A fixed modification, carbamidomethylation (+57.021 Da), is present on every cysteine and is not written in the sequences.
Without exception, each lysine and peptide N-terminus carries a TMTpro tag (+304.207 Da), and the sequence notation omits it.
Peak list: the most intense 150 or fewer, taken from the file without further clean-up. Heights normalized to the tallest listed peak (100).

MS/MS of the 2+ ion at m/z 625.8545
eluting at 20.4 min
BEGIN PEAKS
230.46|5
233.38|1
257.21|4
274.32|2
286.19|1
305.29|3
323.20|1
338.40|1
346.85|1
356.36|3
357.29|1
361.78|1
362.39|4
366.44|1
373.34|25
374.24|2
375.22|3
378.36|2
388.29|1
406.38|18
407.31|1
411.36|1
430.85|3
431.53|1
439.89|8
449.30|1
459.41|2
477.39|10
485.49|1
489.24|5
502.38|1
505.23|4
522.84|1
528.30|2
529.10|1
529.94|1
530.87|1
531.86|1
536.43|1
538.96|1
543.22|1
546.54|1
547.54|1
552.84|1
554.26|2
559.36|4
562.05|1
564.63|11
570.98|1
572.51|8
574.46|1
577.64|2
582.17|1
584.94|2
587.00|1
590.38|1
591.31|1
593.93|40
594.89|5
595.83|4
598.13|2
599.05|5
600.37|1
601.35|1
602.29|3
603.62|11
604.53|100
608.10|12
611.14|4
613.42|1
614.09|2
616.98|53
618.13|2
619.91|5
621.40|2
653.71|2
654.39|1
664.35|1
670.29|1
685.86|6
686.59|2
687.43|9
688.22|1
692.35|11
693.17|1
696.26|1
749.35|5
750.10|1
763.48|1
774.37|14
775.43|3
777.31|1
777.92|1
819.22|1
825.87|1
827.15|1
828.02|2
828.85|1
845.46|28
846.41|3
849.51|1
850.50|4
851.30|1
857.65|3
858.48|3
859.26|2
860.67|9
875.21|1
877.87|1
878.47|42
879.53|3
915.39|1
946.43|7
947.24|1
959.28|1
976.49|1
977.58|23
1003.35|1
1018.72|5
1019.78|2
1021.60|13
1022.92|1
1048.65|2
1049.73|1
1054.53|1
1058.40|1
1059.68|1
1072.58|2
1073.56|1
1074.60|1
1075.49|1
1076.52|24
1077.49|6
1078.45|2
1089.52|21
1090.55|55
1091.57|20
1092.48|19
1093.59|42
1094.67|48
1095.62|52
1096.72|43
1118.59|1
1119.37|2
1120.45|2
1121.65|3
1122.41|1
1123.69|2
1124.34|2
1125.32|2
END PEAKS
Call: TASGAGEVVR
ID confidence: secure, 99%
Calculated monoisotopic mass: 1249.6951 Da
Precursor error: -0.5 ppm
Share of listed intensity explained: 30%
Bond coverage: 8 of 9
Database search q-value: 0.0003
From protein: DNA-binding protein inhibitor ID-1 (ID1, P41134)
Position in protein: 24-33
Protein's organism: Homo sapiens
Observed mass: 1249.694 Da
Order not fixed by the main ion series: G4-A5
Annotated peaks:
373.34  y3
559.36  y5
687.43  y7
774.37  y8
845.46  y9
406.38  b1
477.39  b2
692.35  b5
749.35  b6
878.47  b7
977.58  b8
1076.52  b9
257.21  y2-NH3
356.36  y3-NH3
459.41  b2-H2O
378.36  a1
850.50  a7
616.98  parent-H2O++
357.29  y3-NH3 isotope
374.24  y3 isotope
407.31  b1 isotope
693.17  b5 isotope
775.43  y8 isotope
846.41  y9 isotope
879.53  b7 isotope
1077.49  b9 isotope

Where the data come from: Species sampled: Homo sapiens. Experimental condition: material: cultured cells; health: pancreatic ductal adenocarcinoma (KRAS mutant); extract: total peptides (global proteome); multiplexed conditions: SCH772984 1 uM vs vehicle (DMSO), 1 h and 24 h; fraction: 8. Peptides were generated by digestion with trypsin. How were the spectra acquired? On Orbitrap Fusion Lumos, using CID. Low-resolution MS/MS; allow 0.5 m/z on fragment masses.